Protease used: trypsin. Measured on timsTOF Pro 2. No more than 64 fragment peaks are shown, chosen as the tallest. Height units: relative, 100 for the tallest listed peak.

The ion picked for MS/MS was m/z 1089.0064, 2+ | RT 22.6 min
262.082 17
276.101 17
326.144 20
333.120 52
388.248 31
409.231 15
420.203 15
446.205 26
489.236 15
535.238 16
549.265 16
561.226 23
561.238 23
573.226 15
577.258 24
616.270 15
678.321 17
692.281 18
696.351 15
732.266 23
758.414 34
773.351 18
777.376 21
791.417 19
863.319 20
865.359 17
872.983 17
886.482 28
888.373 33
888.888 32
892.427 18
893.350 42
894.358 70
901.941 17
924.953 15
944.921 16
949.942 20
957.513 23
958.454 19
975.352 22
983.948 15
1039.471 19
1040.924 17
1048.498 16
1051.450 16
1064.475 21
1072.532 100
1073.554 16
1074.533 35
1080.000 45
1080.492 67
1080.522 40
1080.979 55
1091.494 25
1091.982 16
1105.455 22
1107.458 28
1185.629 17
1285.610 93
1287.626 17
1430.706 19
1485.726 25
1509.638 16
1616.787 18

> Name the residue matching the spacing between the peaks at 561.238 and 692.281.
Observed 131.043, residue mass 131.040, matched to methionine (M).

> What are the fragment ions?
388.248 y3
758.414 y6
886.482 y7
957.513 y8
1072.532 y9
1185.629 y10
1485.726 y13
1616.787 y14
958.454 y17²⁺
262.082 b2
333.120 b3
446.205 b4
561.238 b5
692.281 b6
1105.455 b10
949.942 y17-NH3²⁺
732.266 b7-NH3
975.352 b9-NH3
1080.000 p-H2O²⁺
1080.492 p-NH3²⁺

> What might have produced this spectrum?
NM(ox)ALDMGNEIDAQNQQIQK, 99%